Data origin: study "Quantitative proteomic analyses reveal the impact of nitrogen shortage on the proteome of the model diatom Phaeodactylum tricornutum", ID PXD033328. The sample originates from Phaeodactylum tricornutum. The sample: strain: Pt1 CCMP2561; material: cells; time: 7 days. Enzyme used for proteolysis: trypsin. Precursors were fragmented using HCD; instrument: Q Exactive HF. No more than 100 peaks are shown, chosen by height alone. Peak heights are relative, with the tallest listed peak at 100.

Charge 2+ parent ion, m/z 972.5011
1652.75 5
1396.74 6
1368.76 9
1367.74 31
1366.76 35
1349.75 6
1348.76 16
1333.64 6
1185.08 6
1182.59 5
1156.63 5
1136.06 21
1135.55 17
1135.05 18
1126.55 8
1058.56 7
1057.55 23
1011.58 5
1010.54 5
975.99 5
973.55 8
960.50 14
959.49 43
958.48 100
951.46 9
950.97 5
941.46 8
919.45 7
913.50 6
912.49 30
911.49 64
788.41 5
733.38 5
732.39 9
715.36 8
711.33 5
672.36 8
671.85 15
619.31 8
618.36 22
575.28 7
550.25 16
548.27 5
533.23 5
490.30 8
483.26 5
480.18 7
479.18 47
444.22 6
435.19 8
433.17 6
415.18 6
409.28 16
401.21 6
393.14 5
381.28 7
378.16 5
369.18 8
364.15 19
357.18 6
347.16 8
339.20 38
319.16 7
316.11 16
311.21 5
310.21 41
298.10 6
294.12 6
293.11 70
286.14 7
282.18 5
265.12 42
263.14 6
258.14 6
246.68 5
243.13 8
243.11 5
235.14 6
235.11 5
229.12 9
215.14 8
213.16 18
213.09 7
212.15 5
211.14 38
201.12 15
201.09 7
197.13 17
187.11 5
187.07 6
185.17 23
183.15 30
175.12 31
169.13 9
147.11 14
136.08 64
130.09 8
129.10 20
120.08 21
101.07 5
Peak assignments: 147.11 y1 | 619.31 y6 | 732.39 y7 | 958.48 y9 | 1057.55 y10 | 1156.63 y11 | 1366.76 y13 | 293.11 b2 | 364.15 b3 | 479.18 b4 | 129.10 y1-H2O | 130.09 y1-NH3 | 715.36 y7-NH3 | 941.46 y9-NH3 | 1348.76 y13-H2O | 265.12 a2 | 243.11 internal-NGA | 286.14 internal-ADV | 298.10 internal-EAD-H2O | 310.21 internal-VPL | 316.11 internal-EAD | 357.18 internal-EIN | 409.28 internal-VPLV | 415.18 internal-EADV | 136.08 Imm-Y | 294.12 b2 isotope | 311.21 internal-VPL isotope | 480.18 b4 isotope | 959.49 y9 isotope | 960.50 y9 2nd isotope | 1058.56 y10 isotope
Peptide: YEADVPLVVPEINGAETK
Estimated confidence: very high
Error: -0.6 ppm
Share of listed intensity explained: 46%
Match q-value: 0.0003
Protein match: aspartate-semialdehyde dehydrogenase (PHATRDRAFT_10757, B7FUX7)
Location: 102-119
Species: Phaeodactylum tricornutum
Neutral mass: 1942.988 Da